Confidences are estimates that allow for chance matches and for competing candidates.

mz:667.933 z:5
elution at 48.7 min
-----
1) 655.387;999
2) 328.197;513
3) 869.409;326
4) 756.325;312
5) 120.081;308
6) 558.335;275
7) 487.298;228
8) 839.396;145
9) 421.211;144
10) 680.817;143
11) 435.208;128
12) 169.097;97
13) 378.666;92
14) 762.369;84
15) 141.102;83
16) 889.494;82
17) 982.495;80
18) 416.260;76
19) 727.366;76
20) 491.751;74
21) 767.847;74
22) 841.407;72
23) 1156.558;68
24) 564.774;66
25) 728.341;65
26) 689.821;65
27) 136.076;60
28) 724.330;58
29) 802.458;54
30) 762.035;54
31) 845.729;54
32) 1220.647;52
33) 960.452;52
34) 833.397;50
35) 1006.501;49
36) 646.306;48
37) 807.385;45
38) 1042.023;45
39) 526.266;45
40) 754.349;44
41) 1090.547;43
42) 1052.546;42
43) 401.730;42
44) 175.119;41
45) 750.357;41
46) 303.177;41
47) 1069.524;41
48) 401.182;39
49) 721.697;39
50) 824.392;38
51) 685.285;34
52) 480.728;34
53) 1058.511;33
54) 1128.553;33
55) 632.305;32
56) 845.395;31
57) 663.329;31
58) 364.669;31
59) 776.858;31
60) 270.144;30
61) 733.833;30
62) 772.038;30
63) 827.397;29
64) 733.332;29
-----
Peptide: SDDRPNALLSSPATETVHHSPAYSFPAAIQR (confidence 0.99)
Mods: none | Species: Homo sapiens | Stretches of unproven order: S1-N6, T14-S20, P21-A22
Fragment matches:
120.081,Imm-F
136.076,Imm-Y
141.102,PA-CO internal
169.097,PA internal
175.119,y1
270.144,PAT internal
303.177,y2
328.197,y6^2+
378.666,b7^2+
401.730,y7^2+
416.260,y3
435.208,b8^2+
487.298,y4
491.751,b9^2+
526.266,b10-H2O^2+
558.335,y5
655.387,y6
685.285,b6
727.366,y20^3+
756.325,b7
762.035,b22^3+
762.369,b22^3+ iso1
802.458,y7
845.395,b24^3+
845.729,b24^3+ iso1
869.409,b8
889.494,y8
982.495,b9
1006.501,y18^2+
1042.023,y19^2+
1052.546,y9
1058.511,b20^2+
1069.524,b10
1090.547,y20^2+
1156.558,b11
1220.647,y11

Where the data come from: The origin of the sample is Homo sapiens. Proteolytic enzyme: trypsin. Dissociation method: HCD.